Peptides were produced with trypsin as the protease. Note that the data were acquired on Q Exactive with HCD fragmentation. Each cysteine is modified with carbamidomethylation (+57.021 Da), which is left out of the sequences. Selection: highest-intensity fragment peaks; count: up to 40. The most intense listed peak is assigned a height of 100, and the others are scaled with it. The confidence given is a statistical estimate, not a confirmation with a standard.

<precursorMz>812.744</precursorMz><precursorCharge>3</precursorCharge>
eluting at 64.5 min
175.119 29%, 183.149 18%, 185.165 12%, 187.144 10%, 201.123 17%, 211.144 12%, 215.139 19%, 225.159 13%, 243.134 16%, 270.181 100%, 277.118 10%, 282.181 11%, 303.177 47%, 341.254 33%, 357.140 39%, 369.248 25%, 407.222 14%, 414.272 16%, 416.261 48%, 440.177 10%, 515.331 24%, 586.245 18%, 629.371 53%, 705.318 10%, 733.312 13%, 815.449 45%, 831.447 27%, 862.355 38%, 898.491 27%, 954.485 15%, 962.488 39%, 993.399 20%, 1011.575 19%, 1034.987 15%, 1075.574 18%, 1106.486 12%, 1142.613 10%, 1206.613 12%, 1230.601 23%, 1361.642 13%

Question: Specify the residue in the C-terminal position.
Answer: Arginine, written R.

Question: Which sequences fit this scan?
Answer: VGIVPGSDTGAFEMLM(ox)WNVLGAR
Probability correct: 99%

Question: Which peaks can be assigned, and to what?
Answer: 175.12 [y1+], 270.18 [b3+], 277.12 [int(FE)], 303.18 [y3+], 341.25 [a4+], 357.14 [int(PGSD)], 369.25 [b4+], 416.26 [y4+], 515.33 [y5+], 629.37 [y6+], 815.45 [y7+], 898.49 [y8-CH4SO+], 954.49 [b11+], 962.49 [y8+], 1011.58 [y9-CH4SO+], 1075.57 [y9+], 1142.61 [y10-CH4SO+], 1206.61 [y10+], 1230.60 [b13+], 1361.64 [b14+]

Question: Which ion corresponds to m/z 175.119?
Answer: The annotation at m/z 175.119 is y1+, which stands for the last residue (R), charge 1+.